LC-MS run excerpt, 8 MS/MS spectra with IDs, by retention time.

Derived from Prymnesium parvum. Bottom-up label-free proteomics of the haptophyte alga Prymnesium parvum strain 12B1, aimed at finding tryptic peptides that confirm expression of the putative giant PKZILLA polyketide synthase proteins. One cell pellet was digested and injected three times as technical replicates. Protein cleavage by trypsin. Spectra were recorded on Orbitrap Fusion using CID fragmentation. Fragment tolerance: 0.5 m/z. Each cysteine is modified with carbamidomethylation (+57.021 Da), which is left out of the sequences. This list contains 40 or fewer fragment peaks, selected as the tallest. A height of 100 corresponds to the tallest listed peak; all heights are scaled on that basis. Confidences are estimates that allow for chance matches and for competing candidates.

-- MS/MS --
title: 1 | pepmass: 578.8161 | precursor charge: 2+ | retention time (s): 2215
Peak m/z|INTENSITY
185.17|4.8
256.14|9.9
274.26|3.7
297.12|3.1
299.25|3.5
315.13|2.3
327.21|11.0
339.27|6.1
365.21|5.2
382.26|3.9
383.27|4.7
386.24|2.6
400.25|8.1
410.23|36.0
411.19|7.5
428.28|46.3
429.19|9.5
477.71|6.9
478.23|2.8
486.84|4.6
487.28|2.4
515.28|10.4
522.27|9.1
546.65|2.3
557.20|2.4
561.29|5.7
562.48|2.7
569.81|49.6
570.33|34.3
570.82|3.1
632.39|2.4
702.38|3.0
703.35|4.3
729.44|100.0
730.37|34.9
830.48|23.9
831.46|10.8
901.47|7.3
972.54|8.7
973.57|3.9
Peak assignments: 185.17 [b2]; 256.14 [b3]; 274.26 [y2]; 299.25 [a4]; 327.21 [b4]; 365.21 [y7++]; 386.24 [y3-NH3]; 400.25 [a5]; 410.23 [b5-H2O]; 411.19 [b5-H2O isotope]; 428.28 [b5]; 429.19 [b5 isotope]; 486.84 [y10++]; 522.27 [y11++]; 569.81 [prec-H2O++]; 632.39 [y6]; 729.44 [y7]; 730.37 [y7 isotope]; 830.48 [y8]; 831.46 [y8 isotope]; 901.47 [y9]; 972.54 [y10]; 973.57 [y10 isotope]
ID: LAAATPGTAEVR
Probability correct: 99%
Modified residues: none
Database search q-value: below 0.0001

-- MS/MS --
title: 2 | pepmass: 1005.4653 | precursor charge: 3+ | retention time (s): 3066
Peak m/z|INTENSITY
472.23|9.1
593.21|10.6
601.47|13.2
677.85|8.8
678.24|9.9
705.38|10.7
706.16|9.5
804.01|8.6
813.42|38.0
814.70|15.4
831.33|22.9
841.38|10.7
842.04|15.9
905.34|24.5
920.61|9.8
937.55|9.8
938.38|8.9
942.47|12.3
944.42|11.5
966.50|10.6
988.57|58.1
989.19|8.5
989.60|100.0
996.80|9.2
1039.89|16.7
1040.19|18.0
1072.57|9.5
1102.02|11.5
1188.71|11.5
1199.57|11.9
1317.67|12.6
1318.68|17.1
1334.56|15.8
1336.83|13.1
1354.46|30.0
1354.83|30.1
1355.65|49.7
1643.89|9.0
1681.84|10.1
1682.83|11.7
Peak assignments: 472.23 [y4]; 601.47 [y5]; 677.85 [y12++]; 813.42 [y7]; 831.33 [b15++]; 841.38 [y15++]; 905.34 [y16++]; 937.55 [b8]; 942.47 [y8]; 1039.89 [y19++]; 1188.71 [b11-H2O]; 1317.67 [b12-NH3]; 1334.56 [b12]; 1354.83 [y12]
ID: QKQPDQPDPATQPTQPADEEPDEPTVR
Probability correct: 90%
Modified residues: none
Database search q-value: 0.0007

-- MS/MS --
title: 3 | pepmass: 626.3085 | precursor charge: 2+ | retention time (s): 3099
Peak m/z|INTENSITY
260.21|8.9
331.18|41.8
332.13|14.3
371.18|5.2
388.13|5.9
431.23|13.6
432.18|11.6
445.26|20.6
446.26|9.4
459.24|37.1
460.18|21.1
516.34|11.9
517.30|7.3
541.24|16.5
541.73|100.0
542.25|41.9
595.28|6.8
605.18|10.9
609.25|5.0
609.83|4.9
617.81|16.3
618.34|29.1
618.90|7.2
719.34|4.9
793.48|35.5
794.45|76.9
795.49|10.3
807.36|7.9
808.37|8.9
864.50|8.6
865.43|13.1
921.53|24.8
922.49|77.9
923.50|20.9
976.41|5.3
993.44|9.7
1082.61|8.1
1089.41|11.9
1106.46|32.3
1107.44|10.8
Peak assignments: 260.21 [y2]; 331.18 [b3 or y3]; 371.18 [b4-NH3]; 388.13 [b4]; 431.23 [a5]; 445.26 [y4]; 459.24 [b5]; 516.34 [y5]; 541.73 [y10++]; 719.34 [b7-NH3]; 793.48 [y7]; 807.36 [b8]; 864.50 [y8]; 921.53 [y9]
ID: GLCGAYNANAIK
Probability correct: 99%
Modified residues: only the fixed ones
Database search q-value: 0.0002

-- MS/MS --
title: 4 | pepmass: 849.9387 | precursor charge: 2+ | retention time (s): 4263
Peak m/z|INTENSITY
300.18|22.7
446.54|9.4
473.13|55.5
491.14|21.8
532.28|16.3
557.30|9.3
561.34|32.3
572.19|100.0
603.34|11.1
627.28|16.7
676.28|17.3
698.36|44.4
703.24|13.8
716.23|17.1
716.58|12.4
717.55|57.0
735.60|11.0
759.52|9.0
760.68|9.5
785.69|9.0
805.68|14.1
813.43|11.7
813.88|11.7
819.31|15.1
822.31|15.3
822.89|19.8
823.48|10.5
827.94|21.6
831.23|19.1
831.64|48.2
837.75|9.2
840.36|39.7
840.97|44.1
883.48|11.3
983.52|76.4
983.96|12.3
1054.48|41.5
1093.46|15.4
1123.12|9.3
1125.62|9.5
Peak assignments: 603.34 [y5]; 627.28 [b8-H2O]; 698.36 [b9-H2O]; 716.23 [b9]; 813.43 [b10]; 840.97 [prec-H2O++]; 983.52 [y9]; 1054.48 [y10]; 1125.62 [y11]
ID: AAGLGFGAAPPDATQVQK
Probability correct: 90%
Modified residues: none
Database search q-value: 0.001

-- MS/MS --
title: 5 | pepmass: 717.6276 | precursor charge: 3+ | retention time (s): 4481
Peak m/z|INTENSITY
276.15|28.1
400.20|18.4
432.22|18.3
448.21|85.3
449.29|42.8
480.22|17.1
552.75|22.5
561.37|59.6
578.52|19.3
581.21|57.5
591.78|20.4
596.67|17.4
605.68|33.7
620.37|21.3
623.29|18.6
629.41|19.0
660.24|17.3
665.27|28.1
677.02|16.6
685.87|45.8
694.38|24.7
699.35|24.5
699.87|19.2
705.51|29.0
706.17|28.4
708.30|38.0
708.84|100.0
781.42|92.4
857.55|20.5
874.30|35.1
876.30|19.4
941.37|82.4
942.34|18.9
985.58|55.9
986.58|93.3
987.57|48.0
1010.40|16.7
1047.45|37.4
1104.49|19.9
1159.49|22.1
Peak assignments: 480.22 [y4]; 552.75 [y9++]; 581.21 [y5]; 605.68 [b10++]; 665.27 [y11-H2O++]; 677.02 [b11-H2O++]; 685.87 [b11++]; 694.38 [y6]; 781.42 [y7]; 941.37 [y8]; 942.34 [y8 isotope]; 1010.40 [y17++]; 1047.45 [b9]; 1104.49 [y9]
ID: MSVYHADNEYCSLTDMSK
Probability correct: 90%
Modified residues: only the fixed ones
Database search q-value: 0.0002

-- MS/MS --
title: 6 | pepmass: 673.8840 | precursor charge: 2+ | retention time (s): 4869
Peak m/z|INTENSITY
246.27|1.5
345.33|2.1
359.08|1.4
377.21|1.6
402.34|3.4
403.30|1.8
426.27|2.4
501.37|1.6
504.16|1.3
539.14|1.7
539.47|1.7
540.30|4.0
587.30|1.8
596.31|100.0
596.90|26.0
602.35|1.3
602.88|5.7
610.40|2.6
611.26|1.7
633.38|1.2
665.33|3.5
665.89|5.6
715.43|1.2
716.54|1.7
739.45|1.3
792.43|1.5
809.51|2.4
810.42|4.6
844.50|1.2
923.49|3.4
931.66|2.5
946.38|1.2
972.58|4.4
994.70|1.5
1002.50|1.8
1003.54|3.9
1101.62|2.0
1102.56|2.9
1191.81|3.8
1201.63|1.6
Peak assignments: 246.27 [y2]; 345.33 [y3]; 402.34 [y4]; 501.37 [y5]; 596.31 [y11++]; 1101.62 [b11]
ID: GVPYSQLTVGVVK
Probability correct: 99%
Modified residues: none
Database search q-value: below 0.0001

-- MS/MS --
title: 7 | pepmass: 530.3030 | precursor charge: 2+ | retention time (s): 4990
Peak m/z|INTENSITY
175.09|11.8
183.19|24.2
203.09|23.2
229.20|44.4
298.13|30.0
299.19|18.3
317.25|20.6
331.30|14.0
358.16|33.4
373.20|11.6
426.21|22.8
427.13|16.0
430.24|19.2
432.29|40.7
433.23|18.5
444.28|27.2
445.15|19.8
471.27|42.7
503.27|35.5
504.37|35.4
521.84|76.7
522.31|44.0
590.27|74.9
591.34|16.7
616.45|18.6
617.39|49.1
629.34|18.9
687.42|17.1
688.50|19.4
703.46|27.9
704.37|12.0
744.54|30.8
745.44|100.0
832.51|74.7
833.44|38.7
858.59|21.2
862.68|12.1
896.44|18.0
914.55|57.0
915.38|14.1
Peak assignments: 175.09 [a2]; 203.09 [b2]; 298.13 [b3-H2O]; 331.30 [y3]; 373.20 [b4]; 426.21 [b5-H2O]; 432.29 [y4]; 444.28 [b5]; 503.27 [y5]; 616.45 [y6]; 687.42 [y7]; 744.54 [y8]
ID: DSLGALATAIK
Probability correct: 99%
Modified residues: none
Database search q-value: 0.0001

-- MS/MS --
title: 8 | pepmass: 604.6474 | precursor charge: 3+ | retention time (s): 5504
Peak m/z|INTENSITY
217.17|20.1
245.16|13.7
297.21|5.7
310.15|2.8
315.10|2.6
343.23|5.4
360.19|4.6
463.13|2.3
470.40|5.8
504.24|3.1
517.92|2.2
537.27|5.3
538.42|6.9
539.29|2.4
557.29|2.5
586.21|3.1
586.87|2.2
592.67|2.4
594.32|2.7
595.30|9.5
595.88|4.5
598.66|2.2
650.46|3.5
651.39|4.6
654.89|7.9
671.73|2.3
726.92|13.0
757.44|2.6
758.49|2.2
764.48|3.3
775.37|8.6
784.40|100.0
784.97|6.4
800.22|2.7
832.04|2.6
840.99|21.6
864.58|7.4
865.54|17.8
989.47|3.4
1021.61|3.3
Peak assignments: 217.17 [a2]; 245.16 [b2]; 360.19 [b3]; 470.40 [y4]; 504.24 [b5]; 654.89 [y11++]; 726.92 [y13++]; 775.37 [y14-H2O++]; 784.40 [y14++]; 840.99 [y15++]
ID: MLDGSPQTFLHDPILK
Probability correct: 90%
Modified residues: none
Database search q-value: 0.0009